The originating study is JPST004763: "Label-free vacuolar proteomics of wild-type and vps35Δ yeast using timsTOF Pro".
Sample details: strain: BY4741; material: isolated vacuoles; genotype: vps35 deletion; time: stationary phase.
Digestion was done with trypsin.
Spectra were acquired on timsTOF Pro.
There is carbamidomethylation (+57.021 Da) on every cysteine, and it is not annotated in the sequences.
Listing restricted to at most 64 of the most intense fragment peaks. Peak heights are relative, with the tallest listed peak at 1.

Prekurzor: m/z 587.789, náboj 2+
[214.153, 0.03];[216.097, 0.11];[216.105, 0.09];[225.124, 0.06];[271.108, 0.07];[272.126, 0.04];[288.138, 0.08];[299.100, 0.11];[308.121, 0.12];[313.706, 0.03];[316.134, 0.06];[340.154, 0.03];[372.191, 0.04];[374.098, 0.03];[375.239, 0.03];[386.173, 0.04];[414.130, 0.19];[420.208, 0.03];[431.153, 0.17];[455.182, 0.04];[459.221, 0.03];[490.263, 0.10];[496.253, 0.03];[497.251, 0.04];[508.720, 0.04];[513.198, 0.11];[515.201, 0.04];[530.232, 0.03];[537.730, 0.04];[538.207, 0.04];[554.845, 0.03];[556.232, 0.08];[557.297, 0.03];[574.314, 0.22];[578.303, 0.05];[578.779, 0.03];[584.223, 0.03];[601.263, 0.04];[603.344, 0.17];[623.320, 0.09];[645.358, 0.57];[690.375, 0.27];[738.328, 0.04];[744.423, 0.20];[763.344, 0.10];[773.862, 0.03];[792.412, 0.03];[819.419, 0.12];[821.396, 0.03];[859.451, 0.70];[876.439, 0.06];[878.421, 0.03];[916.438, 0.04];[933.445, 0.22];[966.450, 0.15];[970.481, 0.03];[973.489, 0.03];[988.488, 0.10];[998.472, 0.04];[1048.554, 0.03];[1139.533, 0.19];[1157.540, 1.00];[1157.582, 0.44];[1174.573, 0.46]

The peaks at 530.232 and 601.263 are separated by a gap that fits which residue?
Observed 71.031, residue mass 71.037, matched to alanine (A).

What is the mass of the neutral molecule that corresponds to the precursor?
It is 1173.563 Da, since (m/z − 1.00728) × 2 gives that value.

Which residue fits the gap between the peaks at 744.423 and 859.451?
Taking the difference yields 115.028, in agreement with aspartate (D), residue mass 115.027.

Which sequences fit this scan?
* WEDVAGLEGAK - confident

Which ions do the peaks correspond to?
y6 (574.314), y7 (645.358), y8 (744.423), y9 (859.451), y10 (988.488), b2 (316.134), b3 (431.153), b4 (530.232), b5 (601.263), y6-NH3 (557.297), y10-H2O (970.481), a2 (288.138), precursor-H2O^2 (578.779), precursor (1174.573)

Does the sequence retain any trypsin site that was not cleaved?
Missed cleavages: none.